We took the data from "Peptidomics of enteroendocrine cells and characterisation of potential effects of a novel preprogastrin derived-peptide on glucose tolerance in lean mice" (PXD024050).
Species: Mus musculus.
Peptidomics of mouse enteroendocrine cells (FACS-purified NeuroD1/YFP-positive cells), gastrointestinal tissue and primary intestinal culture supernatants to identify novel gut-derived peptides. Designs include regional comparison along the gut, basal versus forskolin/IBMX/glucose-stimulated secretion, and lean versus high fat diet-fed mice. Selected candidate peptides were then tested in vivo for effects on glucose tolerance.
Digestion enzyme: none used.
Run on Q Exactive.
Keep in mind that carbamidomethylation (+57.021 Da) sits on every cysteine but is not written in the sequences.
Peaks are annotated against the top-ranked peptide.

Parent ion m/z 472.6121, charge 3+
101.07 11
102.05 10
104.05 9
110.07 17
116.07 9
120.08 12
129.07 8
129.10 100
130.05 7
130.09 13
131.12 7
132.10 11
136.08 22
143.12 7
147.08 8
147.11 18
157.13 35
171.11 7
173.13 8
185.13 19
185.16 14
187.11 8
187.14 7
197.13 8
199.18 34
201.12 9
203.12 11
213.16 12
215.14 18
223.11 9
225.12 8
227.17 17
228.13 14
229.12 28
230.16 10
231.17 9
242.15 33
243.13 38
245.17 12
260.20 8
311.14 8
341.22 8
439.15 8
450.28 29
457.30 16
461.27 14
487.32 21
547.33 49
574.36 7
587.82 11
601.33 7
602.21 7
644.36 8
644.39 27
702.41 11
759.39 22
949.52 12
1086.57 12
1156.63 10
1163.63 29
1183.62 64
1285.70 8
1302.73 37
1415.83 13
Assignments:
129.10 → y1-18
1302.73 → y11
147.11 → y1
461.27 → y4
130.09 → y1-17
587.82 → y10(2+)
702.41 → y6
101.07 → Q immonium
1156.63 → b10
1285.70 → y11-17
260.20 → y2
574.36 → y5
Putative IDs:
  IKKTQDQISNIK (confidence 0.90)
Formula: C61H110N18O20; Error: +0.1 ppm; Intensity explained: 23%; Bonds covered: 7 of 11; Protein match: LIM and SH3 domain protein 1 (Lasp1, Q61792); Measured neutral mass: 1414.814 Da; Order not fixed by the main ion series: K3-D6, S9-N10